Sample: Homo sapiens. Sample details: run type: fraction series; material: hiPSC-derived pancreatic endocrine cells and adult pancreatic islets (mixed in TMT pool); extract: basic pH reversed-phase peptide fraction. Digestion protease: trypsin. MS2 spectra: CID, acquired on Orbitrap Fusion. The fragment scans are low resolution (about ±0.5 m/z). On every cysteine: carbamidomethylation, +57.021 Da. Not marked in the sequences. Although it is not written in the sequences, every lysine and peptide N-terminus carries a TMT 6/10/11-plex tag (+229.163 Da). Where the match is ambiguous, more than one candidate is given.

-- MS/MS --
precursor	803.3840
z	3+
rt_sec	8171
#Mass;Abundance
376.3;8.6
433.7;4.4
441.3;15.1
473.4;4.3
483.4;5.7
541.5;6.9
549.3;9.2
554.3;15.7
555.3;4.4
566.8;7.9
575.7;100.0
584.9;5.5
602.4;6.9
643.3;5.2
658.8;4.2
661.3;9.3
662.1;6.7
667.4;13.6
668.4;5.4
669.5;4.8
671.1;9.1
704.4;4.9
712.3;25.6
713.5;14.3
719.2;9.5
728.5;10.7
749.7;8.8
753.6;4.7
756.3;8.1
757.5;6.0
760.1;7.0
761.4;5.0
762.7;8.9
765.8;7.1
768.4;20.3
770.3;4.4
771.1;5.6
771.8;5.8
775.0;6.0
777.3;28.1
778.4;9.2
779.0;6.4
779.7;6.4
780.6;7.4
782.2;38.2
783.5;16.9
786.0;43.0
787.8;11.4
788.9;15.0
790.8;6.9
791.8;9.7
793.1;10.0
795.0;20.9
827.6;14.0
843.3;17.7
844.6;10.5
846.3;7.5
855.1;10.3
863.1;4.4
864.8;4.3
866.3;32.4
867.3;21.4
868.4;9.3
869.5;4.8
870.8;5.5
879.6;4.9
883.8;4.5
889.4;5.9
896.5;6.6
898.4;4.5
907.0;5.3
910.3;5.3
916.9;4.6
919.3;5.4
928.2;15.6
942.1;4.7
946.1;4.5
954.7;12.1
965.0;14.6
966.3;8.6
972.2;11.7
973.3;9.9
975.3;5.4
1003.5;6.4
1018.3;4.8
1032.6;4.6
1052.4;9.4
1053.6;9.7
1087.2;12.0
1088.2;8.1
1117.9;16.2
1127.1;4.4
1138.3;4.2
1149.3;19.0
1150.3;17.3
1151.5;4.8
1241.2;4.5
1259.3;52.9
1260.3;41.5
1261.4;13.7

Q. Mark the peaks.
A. y(4)+ (554.3), y(5)+ (667.4), y(7)+ (866.3), y(9)+ (1052.4), y(10)++ (575.7), y(12)++ (661.3), y(13)++ (719.2), y(14)++ (783.5), y(18)++ (1032.6), b(3)+ (549.3), b(4)+ (712.3), b(5)+ (843.3), b(6)+ (972.2), b(7)+ (1087.2), b(9)+ (1259.3), b(15)++ (928.2), b(18)++ (1117.9), y(6)-H2O+ (777.3), b(12)-H2O++ (762.7), y(3)+ or y(12)+++ (441.3), y(4)+ iso1 (555.3), y(5)+ iso1 (668.4), y(6)-H2O+ iso1 (778.4), y(7)+ iso1 (867.3), b(7)+ iso1 (1088.2), b(9)+ iso1 (1260.3)

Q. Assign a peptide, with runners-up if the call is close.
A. DGFYMEDGDPSVAQLLHER
Chance of being right: 99%
Also possible: -

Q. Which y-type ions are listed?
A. y4, y5, y7, y9, y10, y12, y13, y14 and y18.

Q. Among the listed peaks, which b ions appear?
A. b3, b4, b5, b6, b7, b9, b15 and b18.

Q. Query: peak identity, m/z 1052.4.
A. The peak at m/z 1052.4 belongs to y(9)+, i.e. the last 9 residues (SVAQLLHER), charge 1+.

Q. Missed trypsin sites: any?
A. No.